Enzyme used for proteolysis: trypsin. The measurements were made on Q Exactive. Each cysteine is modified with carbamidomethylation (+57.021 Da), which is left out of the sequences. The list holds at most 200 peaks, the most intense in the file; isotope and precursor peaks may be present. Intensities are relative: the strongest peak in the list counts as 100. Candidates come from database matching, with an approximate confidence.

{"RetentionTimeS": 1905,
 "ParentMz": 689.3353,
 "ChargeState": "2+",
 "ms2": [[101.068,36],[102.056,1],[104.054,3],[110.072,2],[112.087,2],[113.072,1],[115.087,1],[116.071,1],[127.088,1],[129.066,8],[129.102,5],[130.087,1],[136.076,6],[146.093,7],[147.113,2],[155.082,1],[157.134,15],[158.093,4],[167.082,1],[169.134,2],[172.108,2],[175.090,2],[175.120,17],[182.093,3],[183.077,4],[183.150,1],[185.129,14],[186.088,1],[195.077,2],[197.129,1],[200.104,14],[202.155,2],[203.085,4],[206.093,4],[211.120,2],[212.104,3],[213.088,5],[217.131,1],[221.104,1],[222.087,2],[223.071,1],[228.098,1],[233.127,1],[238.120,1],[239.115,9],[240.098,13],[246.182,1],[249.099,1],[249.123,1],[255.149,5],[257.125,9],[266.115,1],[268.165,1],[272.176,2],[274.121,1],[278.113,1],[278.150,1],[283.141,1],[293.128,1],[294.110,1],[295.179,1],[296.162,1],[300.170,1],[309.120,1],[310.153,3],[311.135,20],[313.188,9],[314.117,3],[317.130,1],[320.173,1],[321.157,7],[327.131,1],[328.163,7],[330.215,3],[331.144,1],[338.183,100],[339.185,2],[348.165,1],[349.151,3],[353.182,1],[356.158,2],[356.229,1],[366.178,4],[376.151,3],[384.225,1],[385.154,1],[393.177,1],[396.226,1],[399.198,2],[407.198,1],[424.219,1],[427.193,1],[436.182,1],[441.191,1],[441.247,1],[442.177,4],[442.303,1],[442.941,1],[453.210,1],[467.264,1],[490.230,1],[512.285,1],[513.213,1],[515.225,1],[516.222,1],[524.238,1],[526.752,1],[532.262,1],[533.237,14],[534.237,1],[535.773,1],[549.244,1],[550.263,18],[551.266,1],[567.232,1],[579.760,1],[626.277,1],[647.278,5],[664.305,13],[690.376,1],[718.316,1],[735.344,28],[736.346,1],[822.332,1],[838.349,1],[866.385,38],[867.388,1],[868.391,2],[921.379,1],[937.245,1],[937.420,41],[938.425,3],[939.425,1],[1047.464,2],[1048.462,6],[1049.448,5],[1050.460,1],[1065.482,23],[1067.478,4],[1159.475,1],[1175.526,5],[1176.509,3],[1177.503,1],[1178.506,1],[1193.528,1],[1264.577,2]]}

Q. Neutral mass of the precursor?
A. 1376.656 Da, which is the difference m/z − 1.00728 multiplied by 2.

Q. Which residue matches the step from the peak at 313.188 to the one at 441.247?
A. The spacing of 128.059 matches glutamine (Q), whose residue mass is 128.059.

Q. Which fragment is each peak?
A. 104.054 imm(M) | 112.087 imm(R-NH3) | 136.076 imm(Y) | 157.134 a2 | 158.093 y1-NH3 | 172.108 AQ-CO internal | 175.090 AM-CO internal | 175.120 y1 | 185.129 b2 | 186.088 AN internal | 200.104 AQ internal | 203.085 AM internal | 212.104 NP internal | 213.088 PD internal | 257.125 QQ internal | 274.121 AMA internal | 283.141 ANP internal | 295.179 b3-H2O | 296.162 b3-NH3 | 313.188 b3 | 317.130 MAN internal | 320.173 y2-H2O | 321.157 y2-NH3 | 327.131 NPD internal | 328.163 AQQ internal | 331.144 QAM internal | 338.183 y2 | 339.185 y2+i | 376.151 PDY internal | 399.198 AQQA internal | 424.219 b4-NH3 | 436.182 y3-NH3 | 441.247 b4 | 453.210 y3 | 512.285 b5 | 524.238 y9-H2O^2 | 550.263 y4 | 551.266 y4+i | 647.278 y5-NH3 | 664.305 y5 | 718.316 y6-NH3 | 735.344 y6 | 736.346 y6+i | 866.385 y7 | 867.388 y7+i | 937.420 y8 | 938.425 y8+i | 939.425 y8+2i | 1047.464 y9-H2O | 1048.462 y9-NH3 | 1065.482 y9 | 1175.526 y10-H2O | 1176.509 y10-NH3 | 1177.503 y10-NH3+i | 1178.506 y10-NH3+2i | 1193.528 y10 | 1264.577 y11

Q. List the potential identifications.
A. LAQQAMANPDYR - almost certain

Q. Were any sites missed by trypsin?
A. Count: 0.

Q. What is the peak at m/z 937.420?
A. The ion y8 accounts for m/z 937.420: the last 8 residues (AMANPDYR), charge 1+.

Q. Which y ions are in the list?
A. y1, y2, y3, y4, y5, y6, y7, y8, y9, y10 and y11.